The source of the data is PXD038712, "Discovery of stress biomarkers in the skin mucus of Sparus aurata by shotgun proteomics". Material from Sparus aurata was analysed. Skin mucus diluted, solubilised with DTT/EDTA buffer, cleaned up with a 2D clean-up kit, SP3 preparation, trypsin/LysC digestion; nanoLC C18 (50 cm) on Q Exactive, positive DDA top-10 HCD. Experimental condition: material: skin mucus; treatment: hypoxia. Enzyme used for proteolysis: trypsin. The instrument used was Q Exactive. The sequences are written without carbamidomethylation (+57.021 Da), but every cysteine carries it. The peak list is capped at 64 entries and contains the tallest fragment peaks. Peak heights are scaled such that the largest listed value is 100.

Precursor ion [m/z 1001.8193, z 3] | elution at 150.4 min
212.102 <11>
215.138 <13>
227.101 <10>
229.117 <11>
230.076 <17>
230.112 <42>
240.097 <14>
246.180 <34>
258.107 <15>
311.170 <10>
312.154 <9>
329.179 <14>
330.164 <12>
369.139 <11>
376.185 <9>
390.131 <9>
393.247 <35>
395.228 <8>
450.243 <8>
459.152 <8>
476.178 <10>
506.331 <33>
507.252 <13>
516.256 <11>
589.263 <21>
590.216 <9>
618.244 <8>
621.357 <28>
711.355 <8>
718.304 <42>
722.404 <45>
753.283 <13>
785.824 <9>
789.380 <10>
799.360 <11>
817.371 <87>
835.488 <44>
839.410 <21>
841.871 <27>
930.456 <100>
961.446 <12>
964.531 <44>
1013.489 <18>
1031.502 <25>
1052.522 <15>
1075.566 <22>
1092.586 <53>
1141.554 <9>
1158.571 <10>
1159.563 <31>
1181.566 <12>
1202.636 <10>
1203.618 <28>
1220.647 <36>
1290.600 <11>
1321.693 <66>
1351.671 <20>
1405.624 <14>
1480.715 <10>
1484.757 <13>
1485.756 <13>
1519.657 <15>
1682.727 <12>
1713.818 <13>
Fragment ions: y2+ +VK 246.180 | y3+ +F 393.247 | y4+ +L 506.331 | y5+ +D 621.357 | y6+ +T 722.404 | y7+ +L 835.488 | y8+ +E 964.531 | y9+ +Q 1092.586 | y10+ +Q 1220.647 | y11+ +T 1321.693 | y12+ +Y 1484.757 | y14+ +DN 1713.818 | b3+ +KAE 329.179 | b5+ +ME 589.263 | b6+ +E 718.304 | b7+ +V 817.371 | b8+ +I 930.456 | b9+ +T 1031.502 | b9++ 516.256 | b10+ +Q 1159.563 | b11+ +M 1290.600 | b12+ +D 1405.624 | b13+ +N 1519.657 | b14+ +Y 1682.727 | b14++ 841.871 | y9-NH3+ 1075.566 | y10-H2O+ 1202.636 | y10-NH3+ 1203.618 | b3-H2O+ 311.170 | b3-NH3+ 312.154 | b7-H2O+ 799.360 | b9-H2O+ 1013.489 | b9-H2O++ 507.252 | b10-H2O+ 1141.554 | a7+ 789.380 | int TQ-H2O 212.102 | int IT 215.138 | int EV 229.117 | int DN 230.076 | int TQ 230.112 | int QE-H2O 240.097 | int QE 258.107 | int LTD 330.164 | int DLF 376.185 | int EME 390.131 | int TQMD 476.178 | y12+ isotope 1485.756
Candidates: {"KAEMEEVITQMDNYTQQELTDLFVK": "99%"}
Modifications: none
Elemental formula: C130H207N31O46S2
Monoisotopic mass: 3002.4253 Da
Matched intensity: 86%
Protein: Glycine--tRNA ligase (GARS1, A0A671WEN4)
Protein's organism: Sparus aurata
Measured neutral mass: 3002.436 Da
Order not fixed by the main ion series: K1-E3, M4-E5, V24-K25